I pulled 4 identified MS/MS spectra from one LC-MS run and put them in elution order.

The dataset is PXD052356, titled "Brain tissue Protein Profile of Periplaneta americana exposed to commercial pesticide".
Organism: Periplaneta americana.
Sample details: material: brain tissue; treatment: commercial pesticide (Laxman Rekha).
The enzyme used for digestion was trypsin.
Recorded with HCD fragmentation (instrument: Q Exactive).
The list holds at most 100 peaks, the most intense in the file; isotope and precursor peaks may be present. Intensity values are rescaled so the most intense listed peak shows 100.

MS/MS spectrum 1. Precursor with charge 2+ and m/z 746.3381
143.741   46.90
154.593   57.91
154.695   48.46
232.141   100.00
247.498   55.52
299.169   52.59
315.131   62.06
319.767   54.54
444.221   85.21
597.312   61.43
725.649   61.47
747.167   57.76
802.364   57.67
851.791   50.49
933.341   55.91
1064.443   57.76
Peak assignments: 232.141 y2; 444.221 y4; 802.364 y7; 1064.443 y9; 299.169 b3; 315.131 int GQE
Hits:
1) LGQEFDQETPDGR - high
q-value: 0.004
Source protein: Fatty acid-binding protein, muscle (Q1M0X8)
Precursor neutral mass: 1490.662 Da

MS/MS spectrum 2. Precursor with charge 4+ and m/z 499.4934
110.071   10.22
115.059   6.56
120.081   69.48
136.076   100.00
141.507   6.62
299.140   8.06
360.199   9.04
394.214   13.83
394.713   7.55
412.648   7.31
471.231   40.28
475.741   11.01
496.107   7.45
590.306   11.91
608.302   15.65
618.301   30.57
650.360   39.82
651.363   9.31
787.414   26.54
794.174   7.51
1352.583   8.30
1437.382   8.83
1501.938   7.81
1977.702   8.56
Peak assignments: 650.360 y5; 787.414 y6; 394.214 y6++; 475.741 y7++; 471.231 b4; 618.301 b5; 590.306 a5; 110.071 Imm-H; 120.081 Imm-F; 136.076 Imm-Y; 394.713 y6++ M+1; 651.363 y5 M+1
Hits:
1) RGEQFYYTYHQIYAR - high
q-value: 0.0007
Precursor neutral mass: 1993.944 Da

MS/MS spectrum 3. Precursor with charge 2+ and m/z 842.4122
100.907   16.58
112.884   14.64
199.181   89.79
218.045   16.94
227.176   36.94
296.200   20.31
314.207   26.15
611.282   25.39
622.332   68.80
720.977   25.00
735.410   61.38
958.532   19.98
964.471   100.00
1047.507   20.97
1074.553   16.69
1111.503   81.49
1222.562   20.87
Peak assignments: 622.332 y5; 735.410 y6; 964.471 y9; 1111.503 y10; 227.176 b2; 314.207 b3; 1222.562 y11-NH3; 611.282 y11-H2O++; 296.200 b3-H2O; 199.181 a2
Hits:
1) IISMQM[Oxidation]GGDLGQVYR - high
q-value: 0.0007
Precursor neutral mass: 1682.810 Da

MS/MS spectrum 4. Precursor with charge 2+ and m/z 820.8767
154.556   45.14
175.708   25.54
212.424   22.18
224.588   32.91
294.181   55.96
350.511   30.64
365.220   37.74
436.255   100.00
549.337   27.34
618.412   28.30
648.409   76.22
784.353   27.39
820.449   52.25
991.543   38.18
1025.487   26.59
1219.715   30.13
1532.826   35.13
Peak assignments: 294.181 y2; 365.220 y3; 436.255 y4; 549.337 y5; 648.409 y6; 991.543 y9
Hits:
1) MSGGSDDDEVVIAAFK - high
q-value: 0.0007
Precursor neutral mass: 1639.739 Da